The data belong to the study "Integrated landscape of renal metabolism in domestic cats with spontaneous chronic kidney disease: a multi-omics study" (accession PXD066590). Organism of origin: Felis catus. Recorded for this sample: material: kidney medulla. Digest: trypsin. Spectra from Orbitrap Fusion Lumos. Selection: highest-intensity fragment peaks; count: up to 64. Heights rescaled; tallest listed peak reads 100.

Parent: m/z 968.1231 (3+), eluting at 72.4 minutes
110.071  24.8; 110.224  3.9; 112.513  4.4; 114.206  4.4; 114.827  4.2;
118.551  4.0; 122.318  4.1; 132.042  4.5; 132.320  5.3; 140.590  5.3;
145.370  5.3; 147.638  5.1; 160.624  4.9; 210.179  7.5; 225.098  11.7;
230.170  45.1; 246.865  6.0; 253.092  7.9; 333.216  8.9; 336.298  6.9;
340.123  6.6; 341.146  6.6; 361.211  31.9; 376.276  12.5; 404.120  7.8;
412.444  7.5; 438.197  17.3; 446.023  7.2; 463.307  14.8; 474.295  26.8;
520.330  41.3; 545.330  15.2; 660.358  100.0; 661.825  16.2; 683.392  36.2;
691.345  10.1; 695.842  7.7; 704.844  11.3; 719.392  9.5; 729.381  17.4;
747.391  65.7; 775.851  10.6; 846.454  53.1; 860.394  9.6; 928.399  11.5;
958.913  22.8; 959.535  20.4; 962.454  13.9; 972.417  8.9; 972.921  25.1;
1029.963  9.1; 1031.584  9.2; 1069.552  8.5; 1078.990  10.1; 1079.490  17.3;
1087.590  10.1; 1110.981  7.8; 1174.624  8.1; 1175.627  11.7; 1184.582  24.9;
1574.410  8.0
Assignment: (tmt)-MLADSPPQDHSC(cam)C(cam)SGALYYGSK(tmt)
Est. probability: 0.99
Competing matches: -
PTMs: a TMT 6/10/11-plex tag on the N-terminus, carbamidomethylation on C12, carbamidomethylation on C13 and a TMT 6/10/11-plex tag on K22
Chemical formula: C118[13C]8H194N30[15N]2O40S3
Mass error: -0.9 ppm
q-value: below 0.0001
From protein: Inter-alpha-trypsin inhibitor heavy chain 2 (ITIH2, A0ABI7Y5K4)
Protein positions: 639-660
Protein's organism: Felis catus
Peak labels:
m/z 660.358: b4
m/z 747.391: b5
m/z 846.454: y5
m/z 230.170: tag ion
m/z 520.330: y3
m/z 683.392: y4
m/z 361.211: b1
m/z 474.295: b2
m/z 972.921: y15-17^2
m/z 1184.582: b9
m/z 110.071: imm. H
m/z 959.535: y6
m/z 729.381: b5-18
m/z 438.197: internal-PPQD
m/z 545.330: b3
m/z 463.307: y2
m/z 962.454: prec-17^3
m/z 376.276: y1
m/z 225.098: internal-HS
m/z 1175.627: y9 iso1
m/z 704.844: b11^2
m/z 775.851: b12-18^2
m/z 1087.590: y8
m/z 719.392: a5
m/z 1029.963: y16^2
m/z 972.417: b16^2
m/z 333.216: a1
m/z 1069.552: b8
m/z 1174.624: y9
m/z 253.092: internal-DH
m/z 695.842: b11-18^2
m/z 341.146: internal-PQD
m/z 340.123: internal-DHS